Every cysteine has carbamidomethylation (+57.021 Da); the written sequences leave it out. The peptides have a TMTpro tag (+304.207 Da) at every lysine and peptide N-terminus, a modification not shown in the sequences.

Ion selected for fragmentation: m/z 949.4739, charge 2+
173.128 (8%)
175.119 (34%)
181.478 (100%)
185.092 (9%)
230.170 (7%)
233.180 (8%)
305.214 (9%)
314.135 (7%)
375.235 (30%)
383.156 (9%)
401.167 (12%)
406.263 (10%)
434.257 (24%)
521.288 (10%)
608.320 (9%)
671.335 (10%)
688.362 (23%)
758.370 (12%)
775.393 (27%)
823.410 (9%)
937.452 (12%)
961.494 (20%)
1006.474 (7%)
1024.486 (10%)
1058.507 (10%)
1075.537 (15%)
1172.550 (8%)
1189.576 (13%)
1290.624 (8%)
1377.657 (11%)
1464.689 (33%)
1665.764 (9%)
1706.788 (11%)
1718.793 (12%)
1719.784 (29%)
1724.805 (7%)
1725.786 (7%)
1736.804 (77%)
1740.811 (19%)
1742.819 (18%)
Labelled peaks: y1 +R at 175.12, y3 +SL at 375.24, y6 +PSE at 688.36, y7 +S at 775.39, y9 +SV at 961.49, y10 +N at 1075.54, y11 +N at 1189.58, y12 +T at 1290.62, y13 +S at 1377.66, y14 +S at 1464.69, b1 +E at 434.26, b2 +S at 521.29, b3 +S at 608.32, b5 +TN at 823.41, b6 +N at 937.45, b7 +S at 1024.49, y6-NH3 at 671.34, y7-NH3 at 758.37, y10-NH3 at 1058.51, y11-NH3 at 1172.55, b7-H2O at 1006.47, b14-NH3 at 1706.79, a1 at 406.26, internal-SP at 185.09, internal-PSE at 314.14, internal-SPSE at 401.17, whole tag at 305.21
Call: ESSTNNSVSPSESLR
Certainty: 0.99
PTMs: only the fixed ones; Monoisotopic mass: 1896.9350 Da; Matched intensity: 56%; Cleavages seen: 11 of 14; Protein: Transducin-like enhancer protein 3 (Tle3, Q08122); Taxon: Mus musculus; Neutral mass: 1896.933 Da; Residues whose order the peaks leave open: P10-E12, S13-L14

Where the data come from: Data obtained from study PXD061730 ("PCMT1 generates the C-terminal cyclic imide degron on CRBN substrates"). The study covers Homo sapiens and Mus musculus. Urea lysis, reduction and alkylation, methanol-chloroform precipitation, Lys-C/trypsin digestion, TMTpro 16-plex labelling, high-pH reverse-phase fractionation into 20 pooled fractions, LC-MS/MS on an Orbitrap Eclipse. Sample conditions: run type: fraction series; material: hippocampus; tmt channels: wild type and Crbn knockout mice (4 each); fraction: 7. Protease: trypsin. Spectra were acquired by HCD fragmentation; the instrument was Orbitrap Eclipse.